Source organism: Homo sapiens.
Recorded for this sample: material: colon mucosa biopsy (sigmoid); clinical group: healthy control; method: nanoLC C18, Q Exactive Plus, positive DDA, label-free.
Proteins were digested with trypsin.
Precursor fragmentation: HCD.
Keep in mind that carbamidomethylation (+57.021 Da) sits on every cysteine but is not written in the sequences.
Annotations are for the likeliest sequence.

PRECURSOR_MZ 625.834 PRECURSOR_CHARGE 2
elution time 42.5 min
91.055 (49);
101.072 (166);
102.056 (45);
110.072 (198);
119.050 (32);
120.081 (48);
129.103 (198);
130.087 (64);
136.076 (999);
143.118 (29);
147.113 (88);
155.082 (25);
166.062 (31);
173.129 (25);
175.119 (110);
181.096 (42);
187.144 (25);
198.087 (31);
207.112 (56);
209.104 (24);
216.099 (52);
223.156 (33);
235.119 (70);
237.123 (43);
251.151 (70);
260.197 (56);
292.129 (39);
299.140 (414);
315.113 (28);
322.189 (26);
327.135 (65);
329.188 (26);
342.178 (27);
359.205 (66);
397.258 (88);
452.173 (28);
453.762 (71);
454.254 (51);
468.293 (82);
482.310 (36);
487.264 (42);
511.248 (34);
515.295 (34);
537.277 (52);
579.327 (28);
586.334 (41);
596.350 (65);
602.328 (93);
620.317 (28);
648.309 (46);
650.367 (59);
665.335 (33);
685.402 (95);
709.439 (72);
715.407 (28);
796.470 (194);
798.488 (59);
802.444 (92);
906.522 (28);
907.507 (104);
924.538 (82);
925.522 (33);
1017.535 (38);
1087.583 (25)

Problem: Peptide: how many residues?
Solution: Number of residues: 10.

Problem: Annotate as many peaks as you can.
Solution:
y1 +K: 147.113
y2 +L: 260.197
y3 +H: 397.258
y4 +A: 468.293
y5 +Q: 596.350
y6 +L: 709.439
y7 +S: 796.470
y8 +Q: 924.538
y9 +Y: 1087.583
b2 +YY: 327.135
y1-H2O: 129.103
y1-NH3: 130.087
y5-NH3: 579.327
y8-H2O: 906.522
y8-NH3: 907.507
y8-H2O(2+): 453.762
y8-NH3(2+): 454.254
a2: 299.140
internal-QS-H2O: 198.087
internal-AH: 209.104
internal-QS: 216.099
internal-HL-CO: 223.156
internal-HL: 251.151
internal-YQ: 292.129
internal-AHL: 322.189
Imm-Q: 101.072
Imm-H: 110.072
Imm-Y: 136.076

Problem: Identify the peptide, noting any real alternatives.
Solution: YYQSLQAHLK
Assignment confidence: confident

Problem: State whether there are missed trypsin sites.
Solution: There are none.

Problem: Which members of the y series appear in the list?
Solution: y1, y2, y3, y4, y5, y6, y7, y8 and y9.

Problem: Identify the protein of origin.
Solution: 3-galactosyl-N-acetylglucosaminide 4-alpha-L-fucosyltransferase FUT3 (FUT3, P21217), residues 209 to 218; the same sequence is also encoded elsewhere (other genes: 2).